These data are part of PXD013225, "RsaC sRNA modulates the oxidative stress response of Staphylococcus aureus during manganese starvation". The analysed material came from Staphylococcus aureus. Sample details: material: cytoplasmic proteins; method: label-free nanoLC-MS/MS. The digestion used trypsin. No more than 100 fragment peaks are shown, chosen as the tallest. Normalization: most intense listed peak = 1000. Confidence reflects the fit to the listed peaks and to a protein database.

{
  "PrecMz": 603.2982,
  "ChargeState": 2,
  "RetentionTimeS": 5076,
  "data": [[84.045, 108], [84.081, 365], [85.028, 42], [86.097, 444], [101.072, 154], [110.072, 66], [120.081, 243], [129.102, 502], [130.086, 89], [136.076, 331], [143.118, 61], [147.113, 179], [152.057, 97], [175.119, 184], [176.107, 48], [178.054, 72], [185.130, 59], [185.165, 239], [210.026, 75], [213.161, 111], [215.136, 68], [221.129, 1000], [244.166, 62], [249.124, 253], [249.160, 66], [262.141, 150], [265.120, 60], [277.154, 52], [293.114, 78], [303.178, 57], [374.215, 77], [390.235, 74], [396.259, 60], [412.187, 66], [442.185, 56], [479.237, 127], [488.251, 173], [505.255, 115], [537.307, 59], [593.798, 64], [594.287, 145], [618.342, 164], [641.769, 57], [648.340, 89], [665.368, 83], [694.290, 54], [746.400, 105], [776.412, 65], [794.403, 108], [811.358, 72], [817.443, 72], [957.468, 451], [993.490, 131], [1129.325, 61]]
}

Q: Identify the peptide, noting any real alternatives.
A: TFYEQFKDK (firm)

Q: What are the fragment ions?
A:
- Imm-E-H2O, 84.045
- Imm-K-NH3, 84.081
- Imm-Q, 101.072
- Imm-F, 120.081
- y1-H2O, 129.102
- y1-NH3, 130.086
- Imm-Y, 136.076
- y1, 147.113
- a2, 221.129
- b2, 249.124
- y2, 262.141
- int(YE-CO), 265.120
- int(YE), 293.114
- y3, 390.235
- b3, 412.187
- y7^2, 479.237
- y4, 537.307
- precursor-H2O^2, 594.287
- y5-NH3, 648.340
- y5, 665.368
- y6, 794.403
- y7, 957.468

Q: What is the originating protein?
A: Xanthine phosphoribosyltransferase (xpt, Q99WJ1), residues 41 to 49.